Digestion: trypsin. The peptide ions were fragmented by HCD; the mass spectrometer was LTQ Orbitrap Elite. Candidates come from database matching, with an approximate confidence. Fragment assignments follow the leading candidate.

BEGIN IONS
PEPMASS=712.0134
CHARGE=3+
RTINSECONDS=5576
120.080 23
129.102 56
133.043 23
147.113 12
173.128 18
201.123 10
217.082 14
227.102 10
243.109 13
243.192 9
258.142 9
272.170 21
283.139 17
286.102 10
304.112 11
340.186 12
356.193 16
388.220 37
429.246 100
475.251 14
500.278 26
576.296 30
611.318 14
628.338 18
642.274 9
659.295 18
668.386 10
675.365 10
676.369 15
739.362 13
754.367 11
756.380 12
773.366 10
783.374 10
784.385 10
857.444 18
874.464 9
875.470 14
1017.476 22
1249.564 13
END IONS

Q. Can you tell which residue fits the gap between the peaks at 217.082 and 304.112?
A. They sit 87.030 apart, and that matches serine (S) (residue mass 87.032).

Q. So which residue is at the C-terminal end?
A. Lysine, symbol K.

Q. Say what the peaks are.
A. y1-18 at 129.10, C(cam) immonium at 133.04, y1 at 147.11, internal SI-28 at 173.13, internal SI at 201.12, b2 at 217.08, internal NQ at 243.11, y2-17 at 258.14, internal PGQ at 283.14, b3-18 at 286.10, b3 at 304.11, internal INQ at 356.19, y4 at 429.25, y5 at 500.28, y6-17 at 611.32, y6 at 628.34, b6-17 at 642.27, b6 at 659.30, y7-17 at 739.36, b7-18 at 754.37, y8 at 857.44, y9 at 1017.48, y11 at 1249.56

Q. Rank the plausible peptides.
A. TDSINQLITMC[Carbamidomethyl]TQQAPGQK, probability 99%

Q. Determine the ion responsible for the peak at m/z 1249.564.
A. Peak at m/z 1249.564, assigned y11: the last 11 residues (TMCTQQAPGQK), charge 1+.

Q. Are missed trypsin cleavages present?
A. It has none.

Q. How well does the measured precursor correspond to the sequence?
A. m/z (calc) = 712.0138; error = -0.5 ppm.

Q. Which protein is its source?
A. Talin-1 (TLN1, Q9Y490), residues 1343 to 1361.